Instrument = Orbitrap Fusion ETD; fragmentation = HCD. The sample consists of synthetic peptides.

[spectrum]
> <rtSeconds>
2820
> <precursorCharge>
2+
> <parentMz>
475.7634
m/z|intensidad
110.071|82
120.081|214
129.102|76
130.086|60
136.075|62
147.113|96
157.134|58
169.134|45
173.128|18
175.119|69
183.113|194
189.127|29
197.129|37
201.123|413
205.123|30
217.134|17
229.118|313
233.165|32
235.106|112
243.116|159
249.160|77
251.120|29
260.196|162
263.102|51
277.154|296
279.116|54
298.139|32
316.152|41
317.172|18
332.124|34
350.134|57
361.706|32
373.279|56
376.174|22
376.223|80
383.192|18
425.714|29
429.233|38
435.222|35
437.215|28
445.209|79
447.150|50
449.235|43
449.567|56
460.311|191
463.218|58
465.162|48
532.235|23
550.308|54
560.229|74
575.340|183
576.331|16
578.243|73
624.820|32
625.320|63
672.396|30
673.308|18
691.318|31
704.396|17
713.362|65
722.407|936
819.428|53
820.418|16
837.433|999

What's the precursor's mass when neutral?
From (m/z − 1.00728) × 2 we get 949.512 Da.

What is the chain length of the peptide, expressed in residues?
The peptide is 8 residues long.

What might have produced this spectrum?
1. LDFDSLLK 99%

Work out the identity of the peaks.
120.081,imm F
129.102,y1-H2O+
130.086,y1-NH3+
147.113,y1+
201.123,a2+
229.118,b2+
235.106,internal DF-CO
260.196,y2+
263.102,internal DF
298.139,internal DSL-H2O
316.152,internal DSL
332.124,internal FDS-H2O
350.134,internal FDS
361.706,y6++
373.279,y3+
429.233,internal DSLL
460.311,y4+
463.218,internal FDSL
465.162,internal DFDS
560.229,b5-H2O+
575.340,y5+
578.243,b5+
704.396,y6-H2O+
722.407,y6+
819.428,y7-H2O+
820.418,y7-H2O+ isotope
837.433,y7+

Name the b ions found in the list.
b2 and b5.

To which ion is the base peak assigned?
m/z 837.433, ion y7+, the last 7 residues (DFDSLLK), charge 1+.

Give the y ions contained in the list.
y1, y2, y3, y4, y5, y6 and y7.

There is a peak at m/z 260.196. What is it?
The identity of the m/z 260.196 peak is y2+: the last 2 residues (LK), charge 1+.